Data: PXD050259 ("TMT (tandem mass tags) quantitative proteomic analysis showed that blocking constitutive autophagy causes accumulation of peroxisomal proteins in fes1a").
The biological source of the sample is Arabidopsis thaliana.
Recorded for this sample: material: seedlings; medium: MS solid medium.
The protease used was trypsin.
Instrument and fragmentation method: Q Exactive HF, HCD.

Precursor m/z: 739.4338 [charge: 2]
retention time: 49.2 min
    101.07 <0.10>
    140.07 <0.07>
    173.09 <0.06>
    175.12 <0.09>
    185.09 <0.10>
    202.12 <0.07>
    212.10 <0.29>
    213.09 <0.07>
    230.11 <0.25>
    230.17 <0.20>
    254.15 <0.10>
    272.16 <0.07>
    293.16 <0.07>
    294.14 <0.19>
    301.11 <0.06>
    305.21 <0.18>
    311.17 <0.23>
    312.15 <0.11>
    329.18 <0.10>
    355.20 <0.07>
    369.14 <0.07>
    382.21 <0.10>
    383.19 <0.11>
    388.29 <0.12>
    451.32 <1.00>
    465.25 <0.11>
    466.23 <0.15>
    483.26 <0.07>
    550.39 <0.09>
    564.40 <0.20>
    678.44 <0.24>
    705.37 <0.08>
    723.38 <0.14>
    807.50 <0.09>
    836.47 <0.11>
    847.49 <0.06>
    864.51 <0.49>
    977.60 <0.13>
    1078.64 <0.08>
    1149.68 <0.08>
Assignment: QTVATLGENIK(+304.21)
Estimated probability: 99%
Modifications: a TMTpro tag on K11
Calculated mass: 1476.8472 Da
Share of listed intensity explained: 72%
Bond coverage: 9 of 10
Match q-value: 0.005
Measured neutral mass: 1476.853 Da
Annotated peaks: 101.07 (a1), 173.09 (internal AT), 202.12 (a2), 212.10 (b2-H2O), 213.09 (b2-NH3), 230.11 (b2), 254.15 (internal TVA-H2O), 272.16 (internal TVA), 301.11 (internal GEN), 305.21 (intact tag), 311.17 (b3-H2O), 312.15 (b3-NH3), 329.18 (b3), 382.21 (b4-H2O), 383.19 (b4-NH3), 451.32 (y1), 483.26 (b5-H2O), 564.40 (y2), 678.44 (y3), 807.50 (y4), 847.49 (y5-NH3), 864.51 (y5), 977.60 (y6), 1078.64 (y7), 1149.68 (y8)